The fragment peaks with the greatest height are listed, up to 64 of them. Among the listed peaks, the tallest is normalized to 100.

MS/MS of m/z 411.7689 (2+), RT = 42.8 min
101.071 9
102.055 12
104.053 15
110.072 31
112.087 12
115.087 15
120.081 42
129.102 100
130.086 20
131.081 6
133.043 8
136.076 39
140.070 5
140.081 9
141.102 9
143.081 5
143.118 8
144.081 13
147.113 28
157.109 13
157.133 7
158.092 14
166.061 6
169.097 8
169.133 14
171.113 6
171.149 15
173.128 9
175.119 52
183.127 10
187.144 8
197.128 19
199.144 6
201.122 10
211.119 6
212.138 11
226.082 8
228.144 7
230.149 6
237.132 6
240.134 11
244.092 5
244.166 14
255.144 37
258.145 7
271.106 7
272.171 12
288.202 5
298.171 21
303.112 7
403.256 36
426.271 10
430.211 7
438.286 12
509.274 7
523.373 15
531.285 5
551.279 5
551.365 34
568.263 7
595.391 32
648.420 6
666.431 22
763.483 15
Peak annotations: 175.119 -> y1; 272.171 -> y2; 595.391 -> y5; 666.431 -> y6; 228.144 -> b2; 438.286 -> b4; 551.365 -> b5; 648.420 -> b6; 157.109 -> y1-H2O; 158.092 -> y1-NH3; 255.144 -> y2-NH3; 211.119 -> b2-NH3; 523.373 -> a5; 403.256 -> prec-NH3²⁺; 112.087 -> Imm-R-NH3
Ranked matches:
* RAPLLPR (confidence 85%)
* RAPILPR (confidence 10%)
PTMs: none
Theoretical neutral mass: 821.5236 Da
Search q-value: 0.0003
Precursor neutral mass: 821.523 Da
Order not shown by the fragments: P3-L4

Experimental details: Organism(s): Mus musculus. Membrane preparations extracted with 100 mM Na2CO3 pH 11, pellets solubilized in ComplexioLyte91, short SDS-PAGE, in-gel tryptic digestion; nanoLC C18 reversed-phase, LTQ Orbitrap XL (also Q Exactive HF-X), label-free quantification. Experimental condition: genotype: wild type; material: spleen; extract: integral membrane fraction (carbonate-extracted); time: adult. The peptides come from proteins digested with trypsin.